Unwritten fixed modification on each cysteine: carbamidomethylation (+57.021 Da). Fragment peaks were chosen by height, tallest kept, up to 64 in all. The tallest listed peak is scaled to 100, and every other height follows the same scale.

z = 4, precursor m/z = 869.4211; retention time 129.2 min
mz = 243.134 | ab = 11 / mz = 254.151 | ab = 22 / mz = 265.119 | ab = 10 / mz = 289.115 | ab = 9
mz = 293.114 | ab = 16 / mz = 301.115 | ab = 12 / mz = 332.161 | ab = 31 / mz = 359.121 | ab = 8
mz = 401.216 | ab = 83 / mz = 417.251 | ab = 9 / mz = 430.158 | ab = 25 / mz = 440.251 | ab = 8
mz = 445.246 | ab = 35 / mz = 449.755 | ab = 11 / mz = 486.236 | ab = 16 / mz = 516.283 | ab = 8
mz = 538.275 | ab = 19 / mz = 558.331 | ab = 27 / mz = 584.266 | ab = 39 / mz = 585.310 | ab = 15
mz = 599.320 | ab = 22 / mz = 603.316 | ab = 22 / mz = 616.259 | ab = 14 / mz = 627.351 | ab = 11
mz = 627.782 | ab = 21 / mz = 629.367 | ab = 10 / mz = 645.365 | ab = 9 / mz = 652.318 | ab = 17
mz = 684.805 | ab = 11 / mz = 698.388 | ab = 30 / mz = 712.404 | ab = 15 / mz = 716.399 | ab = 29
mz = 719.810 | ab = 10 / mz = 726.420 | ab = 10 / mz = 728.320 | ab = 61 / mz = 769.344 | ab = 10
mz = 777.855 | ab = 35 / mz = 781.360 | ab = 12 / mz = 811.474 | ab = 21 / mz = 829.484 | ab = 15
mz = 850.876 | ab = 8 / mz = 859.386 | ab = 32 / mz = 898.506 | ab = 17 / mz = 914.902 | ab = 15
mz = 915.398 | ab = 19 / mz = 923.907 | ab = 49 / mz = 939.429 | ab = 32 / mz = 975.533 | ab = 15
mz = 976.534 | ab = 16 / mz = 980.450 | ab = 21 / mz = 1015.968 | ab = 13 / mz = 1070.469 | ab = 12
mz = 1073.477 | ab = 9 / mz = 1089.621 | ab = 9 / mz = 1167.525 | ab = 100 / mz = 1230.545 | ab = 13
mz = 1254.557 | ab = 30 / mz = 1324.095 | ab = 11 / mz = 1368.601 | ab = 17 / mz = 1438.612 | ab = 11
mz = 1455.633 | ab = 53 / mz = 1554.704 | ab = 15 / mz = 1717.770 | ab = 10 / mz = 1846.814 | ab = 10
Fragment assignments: 243.13 int(IE), 254.15 b3-H2O, 265.12 int(EY-CO), 289.12 int(SNS), 293.11 int(EY), 301.12 int(NDA), 332.16 int(PAY), 359.12 int(END), 401.22 y3, 430.16 int(AEND), 440.25 b5, 445.25 int(PAYL), 538.28 y4, 558.33 int(PAYLI), 584.27 y10^2, 585.31 b6-H2O, 603.32 b6, 627.78 y11^2, 645.37 int(PAYLIS), 652.32 y5, 684.81 y12^2, 698.39 b7-H2O, 716.40 b7, 719.81 y13-NH3^2, 728.32 y13^2, 769.34 y14-NH3^2, 777.86 y14^2, 781.36 y6, 811.47 b8-H2O, 829.48 b8, 850.88 y15-NH3^2, 859.39 y15^2, 898.51 b9-H2O, 914.90 y16-H2O^2, 915.40 y16-NH3^2, 923.91 y16^2, 939.43 y8, 980.45 y17^2, 1015.97 y18^2, 1070.47 y9, 1073.48 y19^2, 1167.53 y10, 1230.55 y22^2, 1254.56 y11, 1368.60 y12, 1438.61 y13-NH3, 1455.63 y13, 1554.70 y14, 1717.77 y15, 1846.81 y16
Candidate peptides:
1. VTAPAYLISVAENDAIEYVSNSPMASENHPER | 0.99
PTMs: none; Elemental formula: C150H232N40O53S; Matched intensity: 87%; Bond coverage: 21 of 31; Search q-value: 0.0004; Species: Methanococcus maripaludis

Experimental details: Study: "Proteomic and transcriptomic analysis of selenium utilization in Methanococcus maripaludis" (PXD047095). The sample was sourced from Methanococcus maripaludis. The sample: strain: JJ (DSM 2067); genome: CP026606; material: cells; medium: McSe medium. Digestion enzyme: trypsin. The peptide ions were fragmented by HCD; the mass spectrometer was Q Exactive.